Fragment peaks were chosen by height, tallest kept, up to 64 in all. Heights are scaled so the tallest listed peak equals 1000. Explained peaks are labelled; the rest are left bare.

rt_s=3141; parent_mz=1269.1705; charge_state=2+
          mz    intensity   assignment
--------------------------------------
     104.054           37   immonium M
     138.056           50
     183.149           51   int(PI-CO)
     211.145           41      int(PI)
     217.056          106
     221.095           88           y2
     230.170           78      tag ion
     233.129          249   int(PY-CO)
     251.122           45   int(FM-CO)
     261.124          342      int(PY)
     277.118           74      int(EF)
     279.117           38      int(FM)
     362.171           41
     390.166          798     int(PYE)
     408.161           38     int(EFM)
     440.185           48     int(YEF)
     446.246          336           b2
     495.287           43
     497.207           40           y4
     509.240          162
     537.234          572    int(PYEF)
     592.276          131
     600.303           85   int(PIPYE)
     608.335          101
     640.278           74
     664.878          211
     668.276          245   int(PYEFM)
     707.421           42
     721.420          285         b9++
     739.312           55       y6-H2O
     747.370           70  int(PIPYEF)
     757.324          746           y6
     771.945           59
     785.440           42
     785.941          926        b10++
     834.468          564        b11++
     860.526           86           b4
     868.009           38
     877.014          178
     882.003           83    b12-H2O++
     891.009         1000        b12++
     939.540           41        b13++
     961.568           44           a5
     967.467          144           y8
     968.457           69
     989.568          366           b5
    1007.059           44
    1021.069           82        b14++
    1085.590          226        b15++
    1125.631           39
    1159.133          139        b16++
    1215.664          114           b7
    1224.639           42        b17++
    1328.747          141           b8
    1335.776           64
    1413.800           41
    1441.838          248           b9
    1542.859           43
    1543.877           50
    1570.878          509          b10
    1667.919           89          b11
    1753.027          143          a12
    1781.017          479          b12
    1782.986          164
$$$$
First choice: [TMT6plex]-TN[Deamidated]GK[TMT6plex]EPELLEPIPYEFMA [very high, 98%]
Modifications: a TMT 6/10/11-plex tag on the N-terminus, deamidation on N2 and a TMT 6/10/11-plex tag on K4; Cleavages seen: 14 of 17; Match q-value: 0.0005; Residues whose order the peaks leave open: T1-N2, G3-K4, P6-E7

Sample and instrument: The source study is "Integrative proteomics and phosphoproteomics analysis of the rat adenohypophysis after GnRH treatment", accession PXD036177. This sample is of Rattus norvegicus origin. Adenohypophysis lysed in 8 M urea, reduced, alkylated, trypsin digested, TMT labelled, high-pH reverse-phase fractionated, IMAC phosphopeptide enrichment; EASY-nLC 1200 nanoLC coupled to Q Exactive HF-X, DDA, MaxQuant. Sample details: material: adenohypophysis; multiplexed conditions: negative control and GnRH (gonadorelin) treated. For digestion, trypsin was used. Method used for fragmentation: HCD.